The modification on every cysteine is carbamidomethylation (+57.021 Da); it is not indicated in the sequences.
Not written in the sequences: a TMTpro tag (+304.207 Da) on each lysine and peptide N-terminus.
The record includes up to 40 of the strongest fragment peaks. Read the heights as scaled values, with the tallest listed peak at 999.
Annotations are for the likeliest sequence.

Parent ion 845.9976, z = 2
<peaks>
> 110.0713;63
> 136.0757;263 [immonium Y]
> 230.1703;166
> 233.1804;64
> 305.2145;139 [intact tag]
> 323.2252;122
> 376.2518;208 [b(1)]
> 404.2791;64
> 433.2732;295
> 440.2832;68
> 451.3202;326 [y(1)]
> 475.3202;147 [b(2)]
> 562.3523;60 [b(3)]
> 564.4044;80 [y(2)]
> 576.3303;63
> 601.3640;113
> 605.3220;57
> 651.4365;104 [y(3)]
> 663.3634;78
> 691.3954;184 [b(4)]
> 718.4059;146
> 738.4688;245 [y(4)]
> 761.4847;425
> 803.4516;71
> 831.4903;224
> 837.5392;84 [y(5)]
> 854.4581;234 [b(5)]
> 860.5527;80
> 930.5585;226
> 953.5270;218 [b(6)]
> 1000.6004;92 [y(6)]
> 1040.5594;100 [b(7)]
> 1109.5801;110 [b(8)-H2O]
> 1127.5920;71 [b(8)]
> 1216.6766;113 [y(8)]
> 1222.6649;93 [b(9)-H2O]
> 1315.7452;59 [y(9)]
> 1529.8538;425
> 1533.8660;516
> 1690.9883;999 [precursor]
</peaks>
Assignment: AVSEYVSSIK (near certain, 99%)
PTMs: only the fixed ones
Formula: C64[13C]14H129N13[15N]4O23
Calculated mass: 1689.9798 Da
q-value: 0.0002
Order not fixed by the main ion series: none

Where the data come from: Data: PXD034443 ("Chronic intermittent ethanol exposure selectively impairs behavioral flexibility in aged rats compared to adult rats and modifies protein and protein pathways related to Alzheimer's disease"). The sample originates from Rattus norvegicus. The sample: material: hippocampus; time: young adult (8 weeks old at start); tmt mix: ethanol gavage and water gavage rats; fraction: 7. Digest: trypsin. Spectra from Q Exactive HF.